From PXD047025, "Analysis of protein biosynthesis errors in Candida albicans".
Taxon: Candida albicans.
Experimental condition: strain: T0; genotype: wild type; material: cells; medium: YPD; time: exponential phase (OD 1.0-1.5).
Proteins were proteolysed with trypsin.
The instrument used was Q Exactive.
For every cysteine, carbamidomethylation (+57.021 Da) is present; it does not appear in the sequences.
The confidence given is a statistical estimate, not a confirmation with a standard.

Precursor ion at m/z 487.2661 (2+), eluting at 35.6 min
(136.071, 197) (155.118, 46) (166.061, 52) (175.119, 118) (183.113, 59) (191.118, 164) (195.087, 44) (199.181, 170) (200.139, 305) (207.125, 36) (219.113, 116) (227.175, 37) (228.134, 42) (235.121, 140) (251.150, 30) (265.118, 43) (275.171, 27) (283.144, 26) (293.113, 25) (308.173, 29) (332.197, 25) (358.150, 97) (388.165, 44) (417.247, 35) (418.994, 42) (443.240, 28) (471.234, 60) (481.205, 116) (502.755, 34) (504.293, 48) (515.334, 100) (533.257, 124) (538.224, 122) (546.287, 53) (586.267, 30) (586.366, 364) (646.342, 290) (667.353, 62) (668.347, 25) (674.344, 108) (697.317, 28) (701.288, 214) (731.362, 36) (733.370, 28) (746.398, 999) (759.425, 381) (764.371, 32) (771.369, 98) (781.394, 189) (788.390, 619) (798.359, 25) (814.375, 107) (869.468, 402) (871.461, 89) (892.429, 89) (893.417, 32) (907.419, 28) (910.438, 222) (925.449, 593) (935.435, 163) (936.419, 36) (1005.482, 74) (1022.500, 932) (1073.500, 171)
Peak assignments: {"746.398": "y6", "586.366": "y5", "200.139": "a2", "175.119": "y1", "515.334": "y4", "388.165": "b3", "228.134": "b2"}
Potential peptides:
1. NLCANLIR: 95%
Elemental formula: C40H72N14O12S
Monoisotopic mass: 972.5175 Da
Precursor error: +0.2 ppm
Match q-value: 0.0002
Residues whose order the peaks leave open: N1-L2, N5-I7
Probable co-eluting peptide: LLYGHLDDPHNQEIER (4+, m/z 487.99): b2 227.175, y3 417.247, y4 546.287, y5 674.344, y6 788.390, y7 925.449, y8 1022.500